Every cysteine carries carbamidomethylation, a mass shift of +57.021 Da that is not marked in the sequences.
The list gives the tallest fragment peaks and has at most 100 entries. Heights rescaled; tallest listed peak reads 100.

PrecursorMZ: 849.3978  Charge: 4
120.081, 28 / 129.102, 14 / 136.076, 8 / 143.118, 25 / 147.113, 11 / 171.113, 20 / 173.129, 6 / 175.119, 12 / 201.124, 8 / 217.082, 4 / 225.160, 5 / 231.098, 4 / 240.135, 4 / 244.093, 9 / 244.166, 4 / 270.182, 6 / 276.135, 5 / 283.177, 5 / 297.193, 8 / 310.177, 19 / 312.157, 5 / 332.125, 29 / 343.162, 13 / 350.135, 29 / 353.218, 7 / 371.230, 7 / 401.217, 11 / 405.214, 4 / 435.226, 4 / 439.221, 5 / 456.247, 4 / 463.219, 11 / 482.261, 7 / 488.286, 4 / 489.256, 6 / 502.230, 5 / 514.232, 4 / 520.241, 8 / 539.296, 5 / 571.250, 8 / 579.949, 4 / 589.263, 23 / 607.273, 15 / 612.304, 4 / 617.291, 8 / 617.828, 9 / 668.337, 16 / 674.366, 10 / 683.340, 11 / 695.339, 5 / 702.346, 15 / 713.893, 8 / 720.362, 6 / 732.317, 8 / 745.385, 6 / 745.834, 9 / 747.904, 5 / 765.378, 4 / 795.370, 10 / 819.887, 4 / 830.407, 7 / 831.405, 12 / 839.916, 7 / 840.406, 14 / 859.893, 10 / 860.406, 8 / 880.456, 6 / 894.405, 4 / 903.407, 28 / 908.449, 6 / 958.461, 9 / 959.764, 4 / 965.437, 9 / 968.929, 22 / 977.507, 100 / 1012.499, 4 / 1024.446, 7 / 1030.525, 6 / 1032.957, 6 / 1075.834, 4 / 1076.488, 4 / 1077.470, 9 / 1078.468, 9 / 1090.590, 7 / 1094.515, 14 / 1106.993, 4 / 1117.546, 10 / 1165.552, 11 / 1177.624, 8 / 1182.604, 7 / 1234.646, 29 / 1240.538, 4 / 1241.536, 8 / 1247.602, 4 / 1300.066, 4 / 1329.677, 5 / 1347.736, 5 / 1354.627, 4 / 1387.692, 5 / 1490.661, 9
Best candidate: AVVTEPAKGEEAFQMSEVDEESGLKDSEPER with an M+1 precursor
Conf.: 90%
Could also be: none
Share of listed intensity explained: 31% | Source protein: Zinc finger protein 638 (ZNF638, Q14966) | Position in protein: 1867-1897 | Protein's organism: Homo sapiens | Order not fixed by the main ion series: A1-V2, P6-A12, D19-E21, G23-L24, S27-E28, P29-E30
Fragment annotation:
Imm-F: 120.08
y16^2: 903.41
a2: 143.12
y17^2: 968.93
b2: 171.11
y1: 175.12
y3: 401.22
y15^2: 859.89
y14^2: 795.37
y10: 1117.55
y13^2: 745.83
y13: 1490.66
y26^3: 965.44
y6: 732.32
int(PAK): 297.19
y7: 860.41
y5: 617.29
y18-17^2: 1024.45
b12: 1182.60
b4: 371.23
b4-18: 353.22
b5-18: 482.26
b14-18^2: 720.36
b3: 270.18
y18^2: 1032.96
y9: 1030.53
b13: 1329.68
b17-17^2: 894.41
int(PAKGEE): 612.30

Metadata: The sample was sourced from Homo sapiens. Experimental condition: clinical group: histologically normal; time: fetal; material: liver; extract: basic reversed-phase peptide fractionation; method: basic reversed-phase fractionation, LTQ Orbitrap Elite; fraction: 11. The protease used was trypsin. Fragmented by HCD.